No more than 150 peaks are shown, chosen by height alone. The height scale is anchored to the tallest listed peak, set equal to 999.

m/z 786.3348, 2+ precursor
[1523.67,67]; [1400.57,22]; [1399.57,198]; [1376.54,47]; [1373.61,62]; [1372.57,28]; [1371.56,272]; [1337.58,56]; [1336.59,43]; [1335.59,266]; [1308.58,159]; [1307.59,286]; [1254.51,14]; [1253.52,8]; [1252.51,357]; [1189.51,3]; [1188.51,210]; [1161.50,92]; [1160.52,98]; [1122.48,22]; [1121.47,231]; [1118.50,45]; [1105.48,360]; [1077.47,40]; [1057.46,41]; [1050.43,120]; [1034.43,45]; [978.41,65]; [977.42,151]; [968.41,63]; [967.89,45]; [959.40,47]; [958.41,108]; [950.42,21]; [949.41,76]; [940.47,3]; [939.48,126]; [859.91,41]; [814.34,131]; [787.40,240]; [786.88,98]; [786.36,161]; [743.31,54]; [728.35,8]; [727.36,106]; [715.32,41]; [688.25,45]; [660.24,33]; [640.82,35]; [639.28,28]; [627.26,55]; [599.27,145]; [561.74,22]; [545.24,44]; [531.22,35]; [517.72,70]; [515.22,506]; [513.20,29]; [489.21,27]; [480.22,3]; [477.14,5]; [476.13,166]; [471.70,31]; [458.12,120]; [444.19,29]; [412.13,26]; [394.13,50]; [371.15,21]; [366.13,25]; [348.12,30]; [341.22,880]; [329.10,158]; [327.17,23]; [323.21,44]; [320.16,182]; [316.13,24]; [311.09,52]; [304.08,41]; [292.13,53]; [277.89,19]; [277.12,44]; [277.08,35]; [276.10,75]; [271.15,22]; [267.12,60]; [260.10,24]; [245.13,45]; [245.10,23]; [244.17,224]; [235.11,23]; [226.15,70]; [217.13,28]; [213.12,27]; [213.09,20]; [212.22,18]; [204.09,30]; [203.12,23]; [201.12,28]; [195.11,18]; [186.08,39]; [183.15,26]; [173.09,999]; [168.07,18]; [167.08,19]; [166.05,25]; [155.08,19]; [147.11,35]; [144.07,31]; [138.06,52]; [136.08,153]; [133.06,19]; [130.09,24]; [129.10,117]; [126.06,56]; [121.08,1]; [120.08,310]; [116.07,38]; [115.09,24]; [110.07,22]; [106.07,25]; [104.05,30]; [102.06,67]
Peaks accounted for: 173.09 = y(2) +PG; 320.16 = y(3) +F; 1057.46 = y(10); 271.15 = b(3) +GGR; 515.22 = b(5) +ED; 743.31 = b(7) +PM; 814.34 = b(8) +A; 977.42 = b(9) +Y; 489.21 = b(9)^2; 1034.43 = b(10) +G; 517.72 = b(10)^2; 1105.48 = b(11) +A; 1252.51 = b(12) +M[Oxidation]; 1399.57 = b(13) +F; 155.08 = y(2)-18; 959.40 = b(9)-18; 1188.51 = b(12)-64; 1335.59 = b(13)-64; 715.32 = a(7); 786.36 = a(8); 1077.47 = a(11); 276.10 = int GAM[Oxidation]; 292.13 = int AYG; 102.06 = Imm-E; 104.05 = Imm-M; 120.08 = Imm-F; 136.08 = Imm-Y; 121.08 = Imm-F iso1; 1189.51 = b(12)-64 iso1; 1253.52 = b(12) iso1; 1336.59 = b(13)-64 iso1; 1400.57 = b(13) iso1
Shortlist: {"GGREDPMAYGAM[Oxidation]FPG": "99%"}
Modifications: oxidation on M12; Calculated mass: 1570.6544 Da; Precursor error: +0.4 ppm; Intensity explained: 43%; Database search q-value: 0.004; Protein match: Ameloblastin (AMBN, Q9NP70); Position in protein: 267-281; Observed mass: 1570.655 Da

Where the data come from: Sample from Homo sapiens. The study tests whether LC-MS/MS peptidomics of tooth enamel can estimate the sex of human remains by detecting X- and Y-chromosome amelogenin peptides. Teeth from 23 individuals of different archaeological age, preservation state and tooth generation (deciduous and permanent) were acid-etched and analysed. Two teeth were etched three times in succession; the others were etched once. Enamel etched with 1.5 M HCl (three 4-min or one 10-min incubation), dried, desalted on SDB-XC StageTips; nanoLC on 50 cm C18 column, Q Exactive Plus, data-dependent HCD MS/MS. Sample conditions: material: tooth enamel (archaeological remains). Enzyme field: none; sample not digested.